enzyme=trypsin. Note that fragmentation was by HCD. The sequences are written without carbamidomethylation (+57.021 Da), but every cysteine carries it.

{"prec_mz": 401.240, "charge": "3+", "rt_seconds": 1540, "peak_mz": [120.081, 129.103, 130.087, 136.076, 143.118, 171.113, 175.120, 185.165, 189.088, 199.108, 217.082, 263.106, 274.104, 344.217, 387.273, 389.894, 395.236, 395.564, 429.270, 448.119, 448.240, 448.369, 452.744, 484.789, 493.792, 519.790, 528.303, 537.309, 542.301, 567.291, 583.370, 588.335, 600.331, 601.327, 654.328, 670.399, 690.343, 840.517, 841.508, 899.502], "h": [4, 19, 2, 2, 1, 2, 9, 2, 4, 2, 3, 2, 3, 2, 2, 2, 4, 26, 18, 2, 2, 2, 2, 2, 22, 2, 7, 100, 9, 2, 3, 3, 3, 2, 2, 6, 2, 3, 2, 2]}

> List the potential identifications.
KSEGLSGRVLR
Certainty: 99%

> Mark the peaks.
internal-GL-CO = 143.118, internal-GL = 171.113, y1 = 175.120, internal-SE-CO = 189.088, b2-NH3 = 199.108, internal-SE = 217.082, internal-SEG = 274.104, y6++ = 344.217, y3 = 387.273, p-H2O+++ = 395.236, p-NH3+++ = 395.564, y8++ = 429.270, y9-H2O++ = 484.789, y9++ = 493.792, y10-H2O++ = 528.303, y10++ = 537.309, y5-NH3 = 583.370, y6-NH3 = 670.399

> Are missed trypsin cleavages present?
Missed cleavages: 2; C-terminal to K1 and R8.

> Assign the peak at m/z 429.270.
The identity of the m/z 429.270 peak is y8++: the last 8 residues (GLSGRVLR), charge 2+.